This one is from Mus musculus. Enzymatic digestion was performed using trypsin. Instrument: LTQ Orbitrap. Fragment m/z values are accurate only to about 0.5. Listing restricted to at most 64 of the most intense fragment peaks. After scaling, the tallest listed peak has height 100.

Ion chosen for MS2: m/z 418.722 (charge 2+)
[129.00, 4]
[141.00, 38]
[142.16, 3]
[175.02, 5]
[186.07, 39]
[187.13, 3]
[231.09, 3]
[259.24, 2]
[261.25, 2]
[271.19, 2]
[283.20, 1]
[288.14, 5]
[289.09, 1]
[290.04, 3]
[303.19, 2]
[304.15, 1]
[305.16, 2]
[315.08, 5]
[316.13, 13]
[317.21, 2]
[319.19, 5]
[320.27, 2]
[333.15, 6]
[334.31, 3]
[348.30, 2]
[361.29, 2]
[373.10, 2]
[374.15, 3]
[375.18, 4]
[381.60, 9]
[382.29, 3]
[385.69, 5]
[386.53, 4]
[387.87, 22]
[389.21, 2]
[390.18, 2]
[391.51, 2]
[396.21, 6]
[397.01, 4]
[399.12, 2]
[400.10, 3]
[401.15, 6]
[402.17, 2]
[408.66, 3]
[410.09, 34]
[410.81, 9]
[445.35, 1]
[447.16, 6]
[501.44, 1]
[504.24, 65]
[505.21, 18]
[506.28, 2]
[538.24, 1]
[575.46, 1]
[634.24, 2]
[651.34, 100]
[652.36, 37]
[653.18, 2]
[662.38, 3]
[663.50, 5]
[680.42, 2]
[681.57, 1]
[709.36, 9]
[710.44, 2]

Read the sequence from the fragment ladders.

Precursor neutral mass is 835.429 Da (m/z 418.722, charge state 2+).

y ladder, starting at 19.018 for water plus a proton, read from the C-terminus:
y1 175.02: +156.00 = R
y3 319.19: +144.17 = a mass that would fit G + S
y4 447.16: +127.97 = K/Q
y5 504.24: +57.08 = G
y6 651.34: +147.10 = F
From the final y ion to the full peptide (MH+): 185.10 = K/Q with the terminal +57.02

We read the b series from the N-terminus, starting from a proton (1.007):
b1 186.07: +185.06 = K/Q with the terminal +57.02
b2 333.15: +147.08 = F
b ion 662.38: +329.23 = an unassigned stretch
Beyond the last b ion, up to the whole peptide (MH+, less water): 156.05 = R

That gives [+57.0215]-(K/Q)FG(K/Q)[144.17]R; these steps do not settle the rest.

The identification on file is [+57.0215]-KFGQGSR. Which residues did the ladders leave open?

GS weighs 144.053, for the gap of 144.17.
Its calculated mass is 835.430 Da, and the precursor gives 835.429.

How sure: very likely, 90%
Assignments:
175.02  y1+
186.07  b1+
315.08  b2-H2O+
316.13  b2-NH3+
319.19  y3+
333.15  b2+
373.10  b3-NH3+
410.09  precursor-H2O++
447.16  y4+
504.24  y5+
505.21  y5+ M+1
651.34  y6+
652.36  y6+ M+1
662.38  b6+